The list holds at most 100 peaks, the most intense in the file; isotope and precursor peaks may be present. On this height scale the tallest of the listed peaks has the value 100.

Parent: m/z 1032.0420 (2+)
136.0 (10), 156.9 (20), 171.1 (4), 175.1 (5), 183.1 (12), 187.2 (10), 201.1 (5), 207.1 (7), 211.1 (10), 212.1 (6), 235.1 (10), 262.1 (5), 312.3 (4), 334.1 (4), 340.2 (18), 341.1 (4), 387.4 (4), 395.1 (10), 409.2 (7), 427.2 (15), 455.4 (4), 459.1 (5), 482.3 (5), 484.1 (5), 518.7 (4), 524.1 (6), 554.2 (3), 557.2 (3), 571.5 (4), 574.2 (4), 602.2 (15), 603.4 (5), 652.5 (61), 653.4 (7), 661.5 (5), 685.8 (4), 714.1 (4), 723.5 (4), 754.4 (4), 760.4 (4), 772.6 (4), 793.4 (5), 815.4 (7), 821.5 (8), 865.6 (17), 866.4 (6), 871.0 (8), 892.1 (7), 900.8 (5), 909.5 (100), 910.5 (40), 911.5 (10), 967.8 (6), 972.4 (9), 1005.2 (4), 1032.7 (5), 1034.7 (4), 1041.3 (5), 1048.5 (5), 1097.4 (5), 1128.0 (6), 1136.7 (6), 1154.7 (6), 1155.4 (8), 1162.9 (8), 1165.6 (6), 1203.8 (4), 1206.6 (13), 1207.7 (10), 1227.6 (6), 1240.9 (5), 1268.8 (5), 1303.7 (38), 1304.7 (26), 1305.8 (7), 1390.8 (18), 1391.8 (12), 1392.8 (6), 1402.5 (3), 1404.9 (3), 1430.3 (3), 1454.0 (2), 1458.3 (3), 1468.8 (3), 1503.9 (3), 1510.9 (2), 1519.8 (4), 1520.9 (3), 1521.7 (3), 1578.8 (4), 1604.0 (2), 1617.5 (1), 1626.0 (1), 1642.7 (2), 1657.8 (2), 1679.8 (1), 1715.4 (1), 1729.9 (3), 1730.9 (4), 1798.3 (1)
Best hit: AYVPLESPPTVPPLPNESR
P(correct): 99%
Modifications: none; Backbone bonds with an ion: 10 of 18; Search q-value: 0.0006; From protein: Pleckstrin homology domain-containing family A member 6 (Plekha6, Q7TQG1); Position in protein: 810-828
Ions assigned: y8 909.5, y12²⁺ 652.5, y8 M+1 910.5, y12 1303.7, y12 M+1 1304.7, y13 1390.8, y16²⁺ 865.6, y5 602.2, y11 1206.6, y13 M+1 1391.8, b2 235.1, y11 M+1 1207.7, imm Y 136.0, a2 207.1, b11 1154.7, b11-H2O 1136.7, y1 175.1, y5 M+1 603.4, y2 262.1, b7 760.4, b3 334.1, y14 1519.8, y14 M+1 1520.9, y16 1729.9

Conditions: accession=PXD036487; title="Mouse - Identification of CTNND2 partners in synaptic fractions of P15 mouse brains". organism=Mus musculus. Sample conditions: strain: Swiss; material: brain synaptic membrane fraction; time: postnatal day 15. Digestion enzyme: trypsin. Tandem mass spectra were obtained on Orbitrap Fusion by means of HCD fragmentation. The fragment scans are low resolution (about ±0.5 m/z).